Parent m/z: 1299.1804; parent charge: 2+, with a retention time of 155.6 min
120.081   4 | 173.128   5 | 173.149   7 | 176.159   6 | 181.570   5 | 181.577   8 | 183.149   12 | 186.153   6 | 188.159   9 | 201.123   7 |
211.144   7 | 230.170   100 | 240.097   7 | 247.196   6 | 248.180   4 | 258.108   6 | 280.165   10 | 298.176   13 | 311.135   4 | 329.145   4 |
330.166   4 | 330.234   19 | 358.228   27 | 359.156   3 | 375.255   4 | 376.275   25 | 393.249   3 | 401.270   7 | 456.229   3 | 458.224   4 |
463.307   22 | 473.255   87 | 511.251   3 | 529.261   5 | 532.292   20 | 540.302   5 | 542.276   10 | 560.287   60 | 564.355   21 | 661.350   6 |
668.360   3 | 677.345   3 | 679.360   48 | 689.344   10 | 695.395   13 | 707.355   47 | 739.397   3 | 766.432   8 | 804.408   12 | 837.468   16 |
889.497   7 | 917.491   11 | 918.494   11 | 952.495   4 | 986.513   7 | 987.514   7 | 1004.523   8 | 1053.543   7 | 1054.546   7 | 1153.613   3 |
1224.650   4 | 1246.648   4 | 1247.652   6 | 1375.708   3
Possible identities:
1. (tmt)-QDSFPISLEQAVTDAAMTSK(tmt), probability 0.99
Mods: a TMT 6/10/11-plex tag on the N-terminus and a TMT 6/10/11-plex tag on K20; Molecular formula: C107[13C]8H187N25[15N]2O38S; Monoisotopic mass: 2596.3460 Da; Precursor mass error: +0.1 ppm; Share of listed intensity explained: 87%; Source protein: Microtubule-associated protein 2 (Map2, P20357); Location: 494-513; Neutral mass: 2596.346 Da
Fragment assignments: 120.08 F immonium, 173.13 internal-IS-CO, 183.15 internal-PI-CO, 201.12 internal-IS, 211.14 internal-PI, 230.17 whole tag, 240.10 internal-EQ-H2O, 258.11 internal-EQ, 280.17 internal-PIS-H2O, 298.18 internal-PIS, 311.14 internal-EQA-H2O, 329.15 internal-EQA, 330.17 internal-SLE, 330.23 a1, 358.23 b1, 359.16 internal-TDAA, 376.28 y1, 456.23 b2-NH3, 458.22 internal-SLEQ, 463.31 y2, 473.26 b2, 532.29 a3, 540.30 internal-PISLE, 542.28 b3-H2O, 560.29 b3, 564.36 y3, 668.36 internal-PISLEQ, 679.36 a4, 689.34 b4-H2O, 695.40 y4, 707.36 b4, 766.43 y5, 804.41 b5, 837.47 y6, 889.50 a6, 917.49 b6, 918.49 b6 iso1, 952.50 y7, 986.51 b7-H2O, 987.51 b7-H2O iso1, 1004.52 b7, 1053.54 y8, 1054.55 y18-NH3^2, 1246.65 b9

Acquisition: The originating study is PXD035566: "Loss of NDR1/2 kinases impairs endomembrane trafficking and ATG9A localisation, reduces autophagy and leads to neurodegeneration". Derived from Mus musculus. The sample: strain: C57BL/6J background; material: hippocampus; time: postnatal day 20; extract: total proteome (phospho-enrichment flow-through), high-pH reversed-phase fraction; tmt mix: 5 control and 5 Ndr1/2 double knockout hippocampi; fraction: high-pH fraction 4. Cleavage enzyme: trypsin. The spectra come from Orbitrap Eclipse, and fragmentation was by HCD.